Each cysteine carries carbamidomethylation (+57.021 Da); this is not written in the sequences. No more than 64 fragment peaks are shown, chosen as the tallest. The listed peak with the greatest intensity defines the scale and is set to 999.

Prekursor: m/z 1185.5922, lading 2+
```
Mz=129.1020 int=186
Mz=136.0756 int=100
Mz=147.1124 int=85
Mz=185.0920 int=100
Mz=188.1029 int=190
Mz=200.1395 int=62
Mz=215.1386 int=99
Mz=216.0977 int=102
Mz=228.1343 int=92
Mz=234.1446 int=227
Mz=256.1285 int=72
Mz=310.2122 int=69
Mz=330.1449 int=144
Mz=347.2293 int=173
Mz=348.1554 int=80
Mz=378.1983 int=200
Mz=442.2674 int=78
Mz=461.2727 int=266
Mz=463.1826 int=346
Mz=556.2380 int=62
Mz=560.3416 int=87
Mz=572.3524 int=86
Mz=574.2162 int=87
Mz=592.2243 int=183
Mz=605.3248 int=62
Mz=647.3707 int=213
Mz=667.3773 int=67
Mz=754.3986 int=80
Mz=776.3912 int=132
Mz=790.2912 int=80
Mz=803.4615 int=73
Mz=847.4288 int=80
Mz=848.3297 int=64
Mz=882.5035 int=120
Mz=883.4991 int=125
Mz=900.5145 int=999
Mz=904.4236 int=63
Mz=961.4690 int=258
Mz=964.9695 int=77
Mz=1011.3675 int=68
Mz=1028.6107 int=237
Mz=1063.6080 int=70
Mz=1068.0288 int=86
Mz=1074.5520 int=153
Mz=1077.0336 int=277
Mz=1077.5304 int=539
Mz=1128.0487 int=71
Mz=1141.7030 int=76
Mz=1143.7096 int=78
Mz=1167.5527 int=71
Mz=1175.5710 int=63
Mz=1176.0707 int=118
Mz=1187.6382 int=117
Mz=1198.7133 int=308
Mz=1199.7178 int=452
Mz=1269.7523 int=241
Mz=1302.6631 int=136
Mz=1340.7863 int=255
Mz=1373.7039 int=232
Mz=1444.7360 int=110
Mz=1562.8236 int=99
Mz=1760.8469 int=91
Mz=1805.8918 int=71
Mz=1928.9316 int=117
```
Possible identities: {"ITINPASDNAADIINANGNIGSSK": 0.99}
PTMs: none
Intensity explained: 27%
Bond coverage: 15 of 23
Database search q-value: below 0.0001
Observed mass: 2369.170 Da
Marked peaks: y_10 at 961.47, y_14 at 1373.70, y_2 at 234.14, y_4 at 378.20, y_1-H2O at 129.10, y_11 at 1074.55, y_13 at 1302.66, y_8 at 776.39, y_20 at 1928.93, y_12 at 1187.64, y_15 at 1444.74, b_2 at 215.14, y_18 at 1760.85, y_1 at 147.11, y_9 at 847.43, b_4 at 442.27, y_20++ at 964.97, PAS internal at 256.13, b_3-H2O at 310.21, PASDNA internal at 556.24, y_6 at 605.32

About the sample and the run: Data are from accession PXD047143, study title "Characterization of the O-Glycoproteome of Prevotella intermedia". The sample derives from Prevotella intermedia ATCC 25611 = DSM 20706. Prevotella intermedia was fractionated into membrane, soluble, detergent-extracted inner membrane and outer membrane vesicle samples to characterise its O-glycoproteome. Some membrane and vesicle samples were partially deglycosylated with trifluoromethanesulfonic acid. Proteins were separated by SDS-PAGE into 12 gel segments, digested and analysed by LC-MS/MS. Conditions of this sample: strain: ATCC 25611. Proteolysis was carried out with trypsin. Instrument | Orbitrap Fusion Lumos.